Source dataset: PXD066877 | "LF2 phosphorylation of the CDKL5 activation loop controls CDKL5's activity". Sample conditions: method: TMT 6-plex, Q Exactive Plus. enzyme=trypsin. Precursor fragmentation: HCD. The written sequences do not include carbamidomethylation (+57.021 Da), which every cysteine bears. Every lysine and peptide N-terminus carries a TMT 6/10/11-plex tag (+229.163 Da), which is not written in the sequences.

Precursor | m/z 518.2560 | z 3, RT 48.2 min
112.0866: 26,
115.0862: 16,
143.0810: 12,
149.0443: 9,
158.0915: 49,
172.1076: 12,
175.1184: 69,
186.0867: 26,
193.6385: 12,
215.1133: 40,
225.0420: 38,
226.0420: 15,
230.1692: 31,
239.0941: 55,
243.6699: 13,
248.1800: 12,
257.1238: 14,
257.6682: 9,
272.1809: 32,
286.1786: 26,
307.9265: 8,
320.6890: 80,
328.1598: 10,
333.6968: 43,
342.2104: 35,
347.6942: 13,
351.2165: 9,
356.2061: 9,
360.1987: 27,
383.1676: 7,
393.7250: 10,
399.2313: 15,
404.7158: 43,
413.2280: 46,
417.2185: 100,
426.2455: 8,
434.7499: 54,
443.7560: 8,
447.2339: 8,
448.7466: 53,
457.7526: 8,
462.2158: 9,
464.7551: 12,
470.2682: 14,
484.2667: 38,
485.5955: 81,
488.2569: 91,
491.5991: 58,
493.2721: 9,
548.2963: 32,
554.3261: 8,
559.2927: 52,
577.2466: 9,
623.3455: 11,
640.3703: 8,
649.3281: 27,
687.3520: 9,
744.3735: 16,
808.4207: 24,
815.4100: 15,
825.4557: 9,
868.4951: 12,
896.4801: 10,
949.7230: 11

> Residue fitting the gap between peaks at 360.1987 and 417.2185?
Observed 57.0198, residue mass 57.0215, matched to glycine (G).

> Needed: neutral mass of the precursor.
1551.746 Da, where the mass equals 3 times (m/z − 1.00728).

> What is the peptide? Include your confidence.
RQGS(+79.97)AGGAAAGGAGR [near certain, 99%]

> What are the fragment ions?
417.22 y5, 488.26 y6, 485.60 precursor-H3PO4 3+, 320.69 b4-H3PO4 2+, 175.12 y1, 448.75 b8-H3PO4 2+, 559.29 y7, 158.09 y1-NH3, 413.23 b7-H3PO4 2+, 215.11 y2-NH3, 484.27 b9-H3PO4 2+, 548.30 b11-H3PO4 2+, 230.17 tag ion, 360.20 y4, 112.09 imm. R-NH3, 186.09 internal-QG, 286.18 b3 2+, 115.09 internal-AA-CO, 744.37 y10, 815.41 y11, 257.12 internal-AGGA, 143.08 internal-AA, 193.64 b1 2+, 896.48 b8-H3PO4, 687.35 y9, 825.46 b7-H3PO4, 257.67 b2 2+, 462.22 b7 2+, 356.21 b5-H3PO4 2+, 554.33 b3-NH3, 640.37 b4-H3PO4

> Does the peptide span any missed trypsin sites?
1, located after R1.

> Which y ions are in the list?
y1, y4, y5, y6, y7, y9, y10 and y11.